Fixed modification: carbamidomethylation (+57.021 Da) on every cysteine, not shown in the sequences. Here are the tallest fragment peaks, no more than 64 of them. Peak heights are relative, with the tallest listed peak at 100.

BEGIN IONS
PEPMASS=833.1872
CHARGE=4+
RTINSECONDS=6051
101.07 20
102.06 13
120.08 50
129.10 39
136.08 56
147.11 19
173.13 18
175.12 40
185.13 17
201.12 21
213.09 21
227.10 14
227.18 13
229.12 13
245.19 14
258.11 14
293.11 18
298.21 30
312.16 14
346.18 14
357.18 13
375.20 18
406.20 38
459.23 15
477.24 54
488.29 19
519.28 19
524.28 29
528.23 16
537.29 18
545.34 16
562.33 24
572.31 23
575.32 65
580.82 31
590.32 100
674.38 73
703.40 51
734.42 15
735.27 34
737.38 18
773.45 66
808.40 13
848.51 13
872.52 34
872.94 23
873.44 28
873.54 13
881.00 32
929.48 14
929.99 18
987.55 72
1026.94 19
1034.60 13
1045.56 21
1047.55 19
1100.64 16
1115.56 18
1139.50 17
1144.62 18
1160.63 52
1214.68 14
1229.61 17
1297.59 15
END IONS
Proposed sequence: KYNKPSETVIPESVDGLQENLDVVVSLAER at M+1 (prob. 80%) / KYNKPSETVIPESVDGLQ(+0.98)ENLDVVVSLAER (prob. 5%)
A deamidated peptide is hard to tell from a heavier isotope of the unmodified one.
Protein: Cell division cycle protein 16 homolog (CDC16, Q13042)
Location: 211-240
Taxon: Homo sapiens
Observed mass: 3328.720 Da (M+1 peak)
Fragment annotation for the leading candidate: 175.12 -> y1; 375.20 -> y3; 488.29 -> y4; 575.32 -> y5; 674.38 -> y6; 773.45 -> y7; 872.52 -> y8; 987.55 -> y9; 1100.64 -> y10; 1214.68 -> y11; 1047.55 -> b9; 524.28 -> b9²⁺; 1160.63 -> b10; 580.82 -> b10²⁺; 737.38 -> b13²⁺; 872.94 -> b16²⁺; 929.48 -> b17²⁺; 572.31 -> b10-NH3²⁺; 298.21 -> int(VVV); 357.18 -> int(ENL); 528.23 -> int(PESVD); 101.07 -> Imm-Q; 102.06 -> Imm-E; 136.08 -> Imm-Y; 873.44 -> b16²⁺ 13C; 929.99 -> b17²⁺ 13C

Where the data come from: Source organism: Homo sapiens. Conditions of this sample: material: bladder tissue; method: LC-MS/MS, Q Exactive HF. The protease used was trypsin. Fragmentation was carried out by HCD.